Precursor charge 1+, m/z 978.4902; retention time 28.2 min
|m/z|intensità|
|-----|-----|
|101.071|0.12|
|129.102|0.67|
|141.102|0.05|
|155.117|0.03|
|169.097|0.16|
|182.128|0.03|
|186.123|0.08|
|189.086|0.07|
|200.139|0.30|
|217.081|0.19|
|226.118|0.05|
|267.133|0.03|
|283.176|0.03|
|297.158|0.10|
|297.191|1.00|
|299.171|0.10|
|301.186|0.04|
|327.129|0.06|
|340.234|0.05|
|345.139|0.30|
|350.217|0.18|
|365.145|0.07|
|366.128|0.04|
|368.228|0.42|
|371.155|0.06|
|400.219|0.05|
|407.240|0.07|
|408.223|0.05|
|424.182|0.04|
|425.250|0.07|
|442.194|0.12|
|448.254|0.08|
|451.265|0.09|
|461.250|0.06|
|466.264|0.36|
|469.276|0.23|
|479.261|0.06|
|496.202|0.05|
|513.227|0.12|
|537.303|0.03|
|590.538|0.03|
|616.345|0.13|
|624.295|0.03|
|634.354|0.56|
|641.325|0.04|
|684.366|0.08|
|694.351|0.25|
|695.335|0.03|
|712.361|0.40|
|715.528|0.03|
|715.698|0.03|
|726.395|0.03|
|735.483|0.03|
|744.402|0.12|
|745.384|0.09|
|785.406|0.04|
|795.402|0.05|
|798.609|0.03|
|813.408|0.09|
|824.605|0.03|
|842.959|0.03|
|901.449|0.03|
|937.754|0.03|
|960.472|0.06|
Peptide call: SEQPAKATF - almost certain
PTMs: none; Chemical formula: C43H67N11O15; Calculated mass: 977.4818 Da; Error: +1.1 ppm; Explained intensity: 74%; Organism: Homo sapiens
Assignments: 267.133 = y2 +TF; 466.264 = y4 +KA; 537.303 = y5 +A; 634.354 = y6 +P; 217.081 = b2 +SE; 345.139 = b3 +Q; 442.194 = b4 +P; 513.227 = b5 +A; 641.325 = b6 +K; 712.361 = b7 +A; 813.408 = b8 +T; 448.254 = y4-H2O; 616.345 = y6-H2O; 744.402 = y7-H2O; 745.384 = y7-NH3; 424.182 = b4-H2O; 496.202 = b5-NH3; 624.295 = b6-NH3; 694.351 = b7-H2O; 695.335 = b7-NH3; 795.402 = b8-H2O; 189.086 = a2; 684.366 = a7; 960.472 = parent-H2O; 141.102 = int PA-CO; 169.097 = int PA; 200.139 = int AK; 226.118 = int QP; 283.176 = int KAT-H2O; 297.158 = int QPA; 297.191 = int PAK; 301.186 = int KAT; 368.228 = int PAKA; 425.250 = int QPAK; 469.276 = int PAKAT; 101.071 = Q immonium

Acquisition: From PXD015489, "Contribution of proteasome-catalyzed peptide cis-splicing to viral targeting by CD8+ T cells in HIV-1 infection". Source species: Homo sapiens. Sample details: strain: C8166; material: T cell line cells; treatment: HIV-1 IIIB infection; extract: HLA class I-bound peptides (W6/32 immunoprecipitation). Was there a digestion step? No, the peptides were measured without protease treatment. Measurements were performed with Orbitrap Fusion Lumos as the instrument.